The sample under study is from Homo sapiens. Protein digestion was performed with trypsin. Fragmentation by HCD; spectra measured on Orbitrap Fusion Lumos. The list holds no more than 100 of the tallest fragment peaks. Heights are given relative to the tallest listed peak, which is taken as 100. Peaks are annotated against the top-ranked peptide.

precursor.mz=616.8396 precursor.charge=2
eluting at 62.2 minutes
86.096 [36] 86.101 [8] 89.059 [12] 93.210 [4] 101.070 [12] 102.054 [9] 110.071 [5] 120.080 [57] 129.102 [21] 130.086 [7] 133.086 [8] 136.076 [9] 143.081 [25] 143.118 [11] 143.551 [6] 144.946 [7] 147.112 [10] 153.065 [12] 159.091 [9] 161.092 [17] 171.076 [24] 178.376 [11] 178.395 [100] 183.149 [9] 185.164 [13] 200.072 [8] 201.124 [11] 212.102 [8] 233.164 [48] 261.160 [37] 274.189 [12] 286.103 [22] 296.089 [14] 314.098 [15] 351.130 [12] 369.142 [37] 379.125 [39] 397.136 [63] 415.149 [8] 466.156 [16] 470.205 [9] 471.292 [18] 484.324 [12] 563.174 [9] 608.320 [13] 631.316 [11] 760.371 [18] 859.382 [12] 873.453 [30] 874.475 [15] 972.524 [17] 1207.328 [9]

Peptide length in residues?
Length: 10 residues.

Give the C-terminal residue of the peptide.
Lysine, symbol K.

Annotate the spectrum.
147.11 [y1]; 471.29 [y4]; 631.32 [y5]; 760.37 [y6]; 873.45 [y7]; 972.52 [y8]; 261.16 [b2]; 129.10 [y1-H2O]; 130.09 [y1-NH3]; 233.16 [a2]; 608.32 [precursor-NH3^2]; 86.10 [imm(L/I)]; 102.05 [imm(E)]; 120.08 [imm(F)]

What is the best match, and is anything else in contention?
FLVLEC[+57.0215]PNLK (confidence 99%)

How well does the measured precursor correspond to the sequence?
The calculated m/z equals 616.8390; accordingly, the error equals +0.9 ppm.

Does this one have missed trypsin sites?
None were missed.